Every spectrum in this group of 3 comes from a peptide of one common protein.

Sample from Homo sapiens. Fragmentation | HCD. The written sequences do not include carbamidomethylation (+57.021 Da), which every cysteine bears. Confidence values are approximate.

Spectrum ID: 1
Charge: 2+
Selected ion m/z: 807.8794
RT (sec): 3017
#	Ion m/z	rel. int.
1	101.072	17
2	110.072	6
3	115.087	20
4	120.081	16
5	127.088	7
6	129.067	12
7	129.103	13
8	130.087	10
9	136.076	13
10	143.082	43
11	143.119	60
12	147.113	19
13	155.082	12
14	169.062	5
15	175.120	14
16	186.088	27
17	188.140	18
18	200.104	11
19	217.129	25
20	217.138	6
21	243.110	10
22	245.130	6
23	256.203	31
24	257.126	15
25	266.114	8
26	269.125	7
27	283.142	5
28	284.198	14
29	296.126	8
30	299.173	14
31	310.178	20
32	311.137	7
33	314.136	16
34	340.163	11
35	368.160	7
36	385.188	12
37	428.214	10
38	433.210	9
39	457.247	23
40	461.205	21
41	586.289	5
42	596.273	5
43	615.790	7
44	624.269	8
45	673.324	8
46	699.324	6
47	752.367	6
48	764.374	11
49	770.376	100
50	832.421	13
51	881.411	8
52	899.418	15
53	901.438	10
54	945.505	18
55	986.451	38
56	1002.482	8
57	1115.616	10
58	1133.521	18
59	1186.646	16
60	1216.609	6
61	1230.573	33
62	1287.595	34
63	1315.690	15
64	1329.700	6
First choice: AAGQGPFSEPSEFYK
How sure: secure, 99%
Fragment assignments:
m/z 101.072: imm Q
m/z 115.087: a2
m/z 120.081: imm F
m/z 127.088: internal GP-28
m/z 129.067: internal AG
m/z 129.103: y1-18
m/z 130.087: y1-17
m/z 136.076: imm Y
m/z 143.082: b2
m/z 147.113: y1
m/z 155.082: internal GP
m/z 186.088: internal GQ
m/z 200.104: b3
m/z 243.110: internal GQG
m/z 245.130: internal PF
m/z 257.126: internal AGQ
m/z 283.142: internal QGP
m/z 296.126: internal SEP-18
m/z 310.178: y2
m/z 311.137: b4-17
m/z 314.136: internal SEP
m/z 340.163: internal GQGP
m/z 368.160: b5-17
m/z 385.188: b5
m/z 457.247: y3
m/z 461.205: internal PFSE
m/z 586.289: y4
m/z 615.790: y10^2
m/z 624.269: internal PSEFY
m/z 673.324: y5
m/z 699.324: y12-18^2
m/z 752.367: y6-18
m/z 770.376: y6
m/z 881.411: y7-18
m/z 899.418: y7
m/z 986.451: y8
m/z 1133.521: y9
m/z 1230.573: y10
m/z 1287.595: y11

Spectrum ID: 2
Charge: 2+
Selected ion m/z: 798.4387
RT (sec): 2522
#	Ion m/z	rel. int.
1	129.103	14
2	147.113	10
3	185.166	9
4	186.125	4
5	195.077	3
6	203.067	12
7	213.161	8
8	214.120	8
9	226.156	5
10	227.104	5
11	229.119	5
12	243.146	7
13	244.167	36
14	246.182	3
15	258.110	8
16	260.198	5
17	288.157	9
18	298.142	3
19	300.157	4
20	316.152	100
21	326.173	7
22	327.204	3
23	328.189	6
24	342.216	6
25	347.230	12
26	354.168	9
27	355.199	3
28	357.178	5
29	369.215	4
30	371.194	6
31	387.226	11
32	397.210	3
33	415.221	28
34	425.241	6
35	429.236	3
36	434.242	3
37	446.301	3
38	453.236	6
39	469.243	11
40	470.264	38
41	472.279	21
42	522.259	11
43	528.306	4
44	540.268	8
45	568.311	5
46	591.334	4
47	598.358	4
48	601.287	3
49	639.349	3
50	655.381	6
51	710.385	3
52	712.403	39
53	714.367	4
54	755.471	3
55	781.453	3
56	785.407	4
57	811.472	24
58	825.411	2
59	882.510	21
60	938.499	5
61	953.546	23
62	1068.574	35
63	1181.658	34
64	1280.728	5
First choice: SDLVLDAAVGGKPEPK
How sure: secure, 99%
Fragment assignments:
m/z 129.103: y1-18
m/z 147.113: y1
m/z 185.166: internal LV-28
m/z 186.125: internal GK
m/z 203.067: b2
m/z 213.161: internal LV
m/z 214.120: internal VGG
m/z 226.156: y2-18
m/z 227.104: internal PE
m/z 229.119: internal DL
m/z 243.146: internal GGK
m/z 244.167: y2
m/z 258.110: internal DAA
m/z 288.157: a3
m/z 298.142: b3-18
m/z 300.157: internal LDA
m/z 316.152: b3
m/z 328.189: internal DLV
m/z 342.216: internal VGGK
m/z 355.199: y3-18
m/z 357.178: internal DAAV
m/z 371.194: internal LDAA
m/z 387.226: a4
m/z 397.210: b4-18
m/z 415.221: b4
m/z 453.236: y4-17
m/z 470.264: y4
m/z 528.306: b5
m/z 591.334: y12^2
m/z 598.358: y5
m/z 655.381: y6
m/z 712.403: y7
m/z 714.367: b7
m/z 785.407: b8
m/z 811.472: y8
m/z 882.510: y9
m/z 953.546: y10
m/z 1068.574: y11
m/z 1181.658: y12
m/z 1280.728: y13

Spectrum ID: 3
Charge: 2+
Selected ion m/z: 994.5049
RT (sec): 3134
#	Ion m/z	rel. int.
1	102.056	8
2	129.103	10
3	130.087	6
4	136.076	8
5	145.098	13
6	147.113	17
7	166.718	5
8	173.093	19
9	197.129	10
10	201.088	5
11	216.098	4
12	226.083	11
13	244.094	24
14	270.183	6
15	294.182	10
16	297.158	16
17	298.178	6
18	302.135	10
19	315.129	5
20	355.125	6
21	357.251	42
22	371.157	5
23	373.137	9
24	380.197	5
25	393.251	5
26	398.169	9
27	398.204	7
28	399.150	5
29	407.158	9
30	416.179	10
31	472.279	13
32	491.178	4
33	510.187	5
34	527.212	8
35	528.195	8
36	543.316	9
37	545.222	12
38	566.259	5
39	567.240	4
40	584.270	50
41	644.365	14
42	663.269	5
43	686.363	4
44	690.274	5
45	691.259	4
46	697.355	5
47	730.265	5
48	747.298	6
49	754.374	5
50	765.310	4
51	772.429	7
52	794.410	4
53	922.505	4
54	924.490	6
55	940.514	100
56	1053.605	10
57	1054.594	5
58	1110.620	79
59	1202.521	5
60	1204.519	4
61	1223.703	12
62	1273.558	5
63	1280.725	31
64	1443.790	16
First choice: TAENEYGIGLPAQTADPIK
How sure: secure, 99%
Fragment assignments:
m/z 102.056: imm E
m/z 129.103: y1-18
m/z 130.087: y1-17
m/z 136.076: imm Y
m/z 145.098: a2
m/z 147.113: y1
m/z 173.093: b2
m/z 201.088: internal AE
m/z 216.098: internal EN-28
m/z 226.083: internal EN-18
m/z 244.094: internal EN
m/z 297.158: internal PAQ
m/z 302.135: b3
m/z 315.129: internal AEN
m/z 355.125: internal ENE-18
m/z 357.251: y3
m/z 373.137: internal ENE
m/z 398.169: b4-18
m/z 398.204: internal PAQT
m/z 399.150: b4-17
m/z 407.158: internal NEY
m/z 416.179: b4
m/z 472.279: y4
m/z 527.212: b5-18
m/z 528.195: b5-17
m/z 543.316: y5
m/z 545.222: b5
m/z 584.270: internal PAQTAD
m/z 644.365: y6
m/z 690.274: b6-18
m/z 691.259: b6-17
m/z 747.298: b7-18
m/z 765.310: b7
m/z 772.429: y7
m/z 922.505: y9-18
m/z 940.514: y9
m/z 1053.605: y10
m/z 1110.620: y11
m/z 1223.703: y12
m/z 1280.725: y13
m/z 1443.790: y14

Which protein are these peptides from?
Titin (TTN, Q8WZ42).